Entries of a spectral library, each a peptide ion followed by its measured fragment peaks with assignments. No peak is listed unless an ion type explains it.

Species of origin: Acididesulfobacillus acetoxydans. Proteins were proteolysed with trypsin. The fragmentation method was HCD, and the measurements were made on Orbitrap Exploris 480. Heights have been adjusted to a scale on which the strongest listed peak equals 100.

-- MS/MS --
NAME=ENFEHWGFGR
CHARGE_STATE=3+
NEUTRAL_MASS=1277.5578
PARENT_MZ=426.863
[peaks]
102.056:31[a1] 110.072:62[imm H] 120.081:87[imm F] 159.093:13[imm W] 175.120:44[y1]
226.084:10[b2-H2O] 232.142:23[y2] 379.210:26[y3] 380.192:36[y6 2+] 414.181:11[internal FEH]
435.707:25[y7-H2O 2+] 436.233:73[y4] 444.712:16[y7 2+] 518.244:17[y8 2+] 622.313:100[y5]
759.376:17[y6]
Confidence in the match: 0.99

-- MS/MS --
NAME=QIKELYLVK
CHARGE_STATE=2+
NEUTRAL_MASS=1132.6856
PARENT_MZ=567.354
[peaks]
101.071:7[a1] 102.055:6[imm E] 129.103:99[y1-H2O] 130.087:32[y1-NH3] 136.077:45[imm Y]
147.114:72[y1] 214.156:24[a2] 224.141:11[b2-H2O] 246.183:24[y2] 359.267:8[y3]
446.777:7[y7 2+] 482.264:10[b4-NH3] 522.326:7[y4] 558.349:91[prec-H2O 2+] 558.844:100[prec-NH3 2+]
595.351:9[b5-NH3] 635.412:9[y5] 746.448:10[y6-H2O] 757.422:9[b6-H2O] 758.417:15[b6-NH3]
764.463:17[y6] 775.432:6[b6] 870.511:17[b7-H2O] 871.503:15[b7-NH3] 892.557:40[y7]
969.561:13[b8-H2O] 970.548:9[b8-NH3]
Confidence in the match: 0.99